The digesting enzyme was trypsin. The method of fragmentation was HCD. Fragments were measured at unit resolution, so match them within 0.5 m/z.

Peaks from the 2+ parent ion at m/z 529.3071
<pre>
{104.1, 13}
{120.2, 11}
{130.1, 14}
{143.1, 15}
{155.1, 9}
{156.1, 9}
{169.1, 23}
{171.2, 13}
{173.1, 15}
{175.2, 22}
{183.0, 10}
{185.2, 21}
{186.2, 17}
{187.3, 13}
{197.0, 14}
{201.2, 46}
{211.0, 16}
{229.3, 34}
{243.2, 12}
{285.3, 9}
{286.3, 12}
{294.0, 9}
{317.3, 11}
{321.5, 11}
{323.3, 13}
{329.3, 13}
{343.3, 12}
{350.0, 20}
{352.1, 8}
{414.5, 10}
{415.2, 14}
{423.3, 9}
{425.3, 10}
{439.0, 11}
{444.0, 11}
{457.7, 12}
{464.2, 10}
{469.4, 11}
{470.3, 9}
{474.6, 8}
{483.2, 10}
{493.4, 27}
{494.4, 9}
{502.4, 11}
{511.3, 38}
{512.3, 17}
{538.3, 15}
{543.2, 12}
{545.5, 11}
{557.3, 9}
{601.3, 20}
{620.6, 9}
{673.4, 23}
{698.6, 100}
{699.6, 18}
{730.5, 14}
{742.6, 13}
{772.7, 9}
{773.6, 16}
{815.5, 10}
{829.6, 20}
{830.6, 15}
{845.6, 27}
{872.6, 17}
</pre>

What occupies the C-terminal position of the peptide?
Arginine, R.

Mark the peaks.
y1 +R = 175.2; y4 +LLT = 502.4; y6 +PV = 698.6; y6++ = 350.0; y7 +M = 829.6; b2 +EV = 229.3; a2 = 201.2; imm. M = 104.1; y6 M+1 = 699.6

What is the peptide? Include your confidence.
EVMPVLLTR (firm, 98%)